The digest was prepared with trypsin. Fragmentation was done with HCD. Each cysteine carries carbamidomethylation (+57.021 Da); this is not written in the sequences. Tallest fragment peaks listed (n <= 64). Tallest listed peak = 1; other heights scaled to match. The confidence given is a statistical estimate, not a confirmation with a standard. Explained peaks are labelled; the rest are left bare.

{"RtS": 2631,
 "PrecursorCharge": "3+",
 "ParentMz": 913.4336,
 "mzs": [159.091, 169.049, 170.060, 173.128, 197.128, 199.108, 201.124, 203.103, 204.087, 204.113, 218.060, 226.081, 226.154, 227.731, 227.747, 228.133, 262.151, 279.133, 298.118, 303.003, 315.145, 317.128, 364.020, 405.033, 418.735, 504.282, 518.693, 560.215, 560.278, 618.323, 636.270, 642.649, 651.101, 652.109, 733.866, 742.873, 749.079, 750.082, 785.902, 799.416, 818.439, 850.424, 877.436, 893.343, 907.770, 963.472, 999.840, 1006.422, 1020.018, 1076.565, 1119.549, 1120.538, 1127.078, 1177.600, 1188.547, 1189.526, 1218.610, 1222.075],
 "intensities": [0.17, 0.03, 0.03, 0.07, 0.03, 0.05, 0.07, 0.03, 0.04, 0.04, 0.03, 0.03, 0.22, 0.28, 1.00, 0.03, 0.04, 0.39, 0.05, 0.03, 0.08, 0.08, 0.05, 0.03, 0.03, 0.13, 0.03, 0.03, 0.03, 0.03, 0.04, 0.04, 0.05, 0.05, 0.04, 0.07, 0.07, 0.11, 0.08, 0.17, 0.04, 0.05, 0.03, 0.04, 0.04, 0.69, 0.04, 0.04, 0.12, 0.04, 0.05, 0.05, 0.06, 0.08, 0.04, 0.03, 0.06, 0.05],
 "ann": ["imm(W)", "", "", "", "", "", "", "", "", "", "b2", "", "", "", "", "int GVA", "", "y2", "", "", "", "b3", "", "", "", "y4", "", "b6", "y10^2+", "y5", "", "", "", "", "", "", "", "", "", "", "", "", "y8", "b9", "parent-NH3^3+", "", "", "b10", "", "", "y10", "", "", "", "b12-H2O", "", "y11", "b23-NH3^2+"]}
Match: CGVADGEGFLSIWQVNQTASNPKPY
Posterior probability: 90%
Modifications: only the fixed ones
Calculated mass: 2737.2806 Da
Mass error: -0.6 ppm
Intensity explained: 23%
Cleavages seen: 11 of 24
Neutral mass: 2737.279 Da
Cleavage: one end was not made by the enzyme